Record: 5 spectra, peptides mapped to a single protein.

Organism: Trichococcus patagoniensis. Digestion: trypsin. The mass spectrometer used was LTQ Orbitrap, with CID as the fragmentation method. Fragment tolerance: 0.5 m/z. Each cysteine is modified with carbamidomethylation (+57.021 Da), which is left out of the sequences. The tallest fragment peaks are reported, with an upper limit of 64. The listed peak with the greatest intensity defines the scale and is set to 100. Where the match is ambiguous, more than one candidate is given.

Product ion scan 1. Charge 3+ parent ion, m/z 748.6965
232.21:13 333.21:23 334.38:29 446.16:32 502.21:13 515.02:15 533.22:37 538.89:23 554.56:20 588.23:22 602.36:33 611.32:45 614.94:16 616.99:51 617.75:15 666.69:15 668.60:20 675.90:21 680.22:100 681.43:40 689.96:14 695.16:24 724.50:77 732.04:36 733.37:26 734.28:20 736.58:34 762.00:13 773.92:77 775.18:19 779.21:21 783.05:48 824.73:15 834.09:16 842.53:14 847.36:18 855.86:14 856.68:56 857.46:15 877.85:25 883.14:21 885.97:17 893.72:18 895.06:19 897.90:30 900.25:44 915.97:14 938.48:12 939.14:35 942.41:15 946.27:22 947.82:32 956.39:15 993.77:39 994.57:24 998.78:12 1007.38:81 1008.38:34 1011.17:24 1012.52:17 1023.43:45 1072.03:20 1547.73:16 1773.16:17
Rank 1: QTDKPFM[+15.9949]M[+15.9949]PIEDVFSITGR [secure, 99%]
Labelled peaks: 232.21 y2 | 333.21 y3 | 446.16 y4 | 533.22 y5 | 554.56 b9^2+ | 602.36 b10-18^2+ | 611.32 b10^2+ | 616.99 y11^2+ | 675.90 b11^2+ | 680.22 y6 | 724.50 b12-18^2+ | 733.37 b12^2+ | 773.92 b13-18^2+ | 779.21 y7 | 783.05 b13^2+ | 847.36 b7-17 or b14-18^2+ | 856.68 b14^2+ | 900.25 b15^2+ | 956.39 b16^2+ | 1007.38 b17^2+ | 1011.17 b8 | 1023.43 y9

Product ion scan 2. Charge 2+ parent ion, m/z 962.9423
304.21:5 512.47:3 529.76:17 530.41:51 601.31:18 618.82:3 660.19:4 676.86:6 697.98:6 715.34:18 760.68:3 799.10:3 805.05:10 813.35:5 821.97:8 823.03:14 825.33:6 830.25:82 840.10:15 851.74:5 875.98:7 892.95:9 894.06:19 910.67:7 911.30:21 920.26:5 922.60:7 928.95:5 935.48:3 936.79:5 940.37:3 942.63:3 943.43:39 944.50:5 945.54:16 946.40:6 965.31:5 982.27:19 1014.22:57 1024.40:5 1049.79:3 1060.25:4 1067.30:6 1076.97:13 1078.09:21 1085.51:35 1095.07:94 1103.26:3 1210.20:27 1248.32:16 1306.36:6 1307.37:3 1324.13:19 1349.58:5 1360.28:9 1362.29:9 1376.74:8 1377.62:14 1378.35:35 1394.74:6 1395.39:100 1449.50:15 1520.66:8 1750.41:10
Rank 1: GFAEASNYAAIDNAPEER [secure, 99%]
Labelled peaks: 304.21 y2 | 530.41 y4 | 601.31 y5 | 660.19 b7-17 | 715.34 y6 | 760.68 y14^2+ | 821.97 b8-18 | 823.03 b8-17 | 825.33 y15^2+ | 830.25 y7 | 840.10 b8 | 851.74 y16-18^2+ | 894.06 b9-17 | 911.30 b9 | 943.43 y8 | 944.50 y8 13C | 965.31 b10-17 | 982.27 b10 | 1014.22 y9 | 1085.51 y10 | 1095.07 b11 | 1210.20 b12 | 1248.32 y11 | 1306.36 b13-18 | 1324.13 b13 | 1362.29 y12 | 1377.62 b14-18 | 1378.35 b14-17 | 1395.39 b14 | 1449.50 y13 | 1520.66 y14 | 1750.41 b17

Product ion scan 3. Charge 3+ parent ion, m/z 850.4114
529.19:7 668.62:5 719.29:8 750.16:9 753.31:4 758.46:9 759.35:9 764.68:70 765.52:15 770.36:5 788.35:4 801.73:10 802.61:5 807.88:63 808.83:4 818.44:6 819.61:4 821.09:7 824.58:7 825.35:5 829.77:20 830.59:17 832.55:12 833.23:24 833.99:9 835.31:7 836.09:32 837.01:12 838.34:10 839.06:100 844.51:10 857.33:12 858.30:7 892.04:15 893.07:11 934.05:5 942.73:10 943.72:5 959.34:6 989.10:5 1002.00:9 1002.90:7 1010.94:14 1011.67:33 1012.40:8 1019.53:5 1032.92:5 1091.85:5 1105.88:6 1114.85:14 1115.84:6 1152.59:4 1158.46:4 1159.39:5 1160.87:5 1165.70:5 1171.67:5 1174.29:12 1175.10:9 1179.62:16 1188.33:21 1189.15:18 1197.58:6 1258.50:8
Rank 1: EEGGRHTPFFTNYRPQFYFR [secure, 99%]
Labelled peaks: 529.19 b5 | 764.68 y18^3+ | 807.88 y19^3+ | 844.51 precursor-18^3+ | 857.33 y6 | 858.30 y6 13C | 892.04 y13^2+ | 942.73 y14^2+ | 1002.00 y15-18^2+ | 1010.94 y15^2+ | 1114.85 b18^2+ | 1158.46 b10 | 1188.33 b19^2+

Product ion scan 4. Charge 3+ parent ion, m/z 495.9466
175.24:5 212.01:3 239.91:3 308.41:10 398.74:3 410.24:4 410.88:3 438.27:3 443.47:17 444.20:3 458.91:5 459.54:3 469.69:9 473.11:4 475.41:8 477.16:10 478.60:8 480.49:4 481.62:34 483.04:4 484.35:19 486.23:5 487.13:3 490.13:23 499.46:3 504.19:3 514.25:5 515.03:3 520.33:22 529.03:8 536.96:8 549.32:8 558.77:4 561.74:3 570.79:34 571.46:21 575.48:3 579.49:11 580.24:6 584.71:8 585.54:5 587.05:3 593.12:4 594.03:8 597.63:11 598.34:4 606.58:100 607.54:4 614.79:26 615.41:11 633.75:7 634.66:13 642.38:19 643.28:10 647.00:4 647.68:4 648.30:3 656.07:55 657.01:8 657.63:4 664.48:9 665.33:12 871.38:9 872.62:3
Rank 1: GTVATGRVERGQVR [secure, 99%]
Labelled peaks: 308.41 y5^2+ | 443.47 y12^3+ | 477.16 y13^3+ | 490.13 precursor-18^3+ | 514.25 b10^2+ | 570.79 y10-17^2+ or y10-18^2+ | 579.49 y10^2+ | 606.58 b12^2+ | 614.79 y11^2+ | 615.41 y5 | 664.48 y12^2+ | 871.38 b9

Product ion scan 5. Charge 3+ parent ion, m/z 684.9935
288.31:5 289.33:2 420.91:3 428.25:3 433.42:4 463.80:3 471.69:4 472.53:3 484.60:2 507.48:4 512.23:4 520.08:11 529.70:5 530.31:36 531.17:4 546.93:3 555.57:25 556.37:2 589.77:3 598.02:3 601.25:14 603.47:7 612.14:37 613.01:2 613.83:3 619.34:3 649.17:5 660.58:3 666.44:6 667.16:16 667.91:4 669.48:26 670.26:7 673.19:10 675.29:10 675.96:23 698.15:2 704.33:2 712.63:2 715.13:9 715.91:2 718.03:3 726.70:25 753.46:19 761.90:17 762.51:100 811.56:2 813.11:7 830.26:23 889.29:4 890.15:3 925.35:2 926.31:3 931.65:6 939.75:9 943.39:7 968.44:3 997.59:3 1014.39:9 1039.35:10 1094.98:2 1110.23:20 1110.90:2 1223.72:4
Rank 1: KGFAEASNYAAIDNAPEER [secure, 99%]
Labelled peaks: 484.60 b9^2+ | 520.08 b10^2+ | 530.31 y4 | 531.17 y4 13C | 555.57 b11^2+ | 601.25 y5 | 612.14 b12^2+ | 669.48 b13^2+ | 715.13 y6 | 726.70 b14^2+ | 753.46 b15-18^2+ | 762.51 b15^2+ | 830.26 y7 | 939.75 b18^2+ | 943.39 y8 | 968.44 b9 | 1014.39 y9 | 1039.35 b10

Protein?
Elongation factor Tu (tuf, A0A2T5IP87).

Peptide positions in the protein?
KGFAEASNYAAIDNAPEER (39-57), GFAEASNYAAIDNAPEER (40-57), QTDKPFMMPIEDVFSITGR (206-224), GTVATGRVERGQVR (225-238), EEGGRHTPFFTNYRPQFYFR (316-335).

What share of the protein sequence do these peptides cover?
That is 72 of 395 residues, so 18%.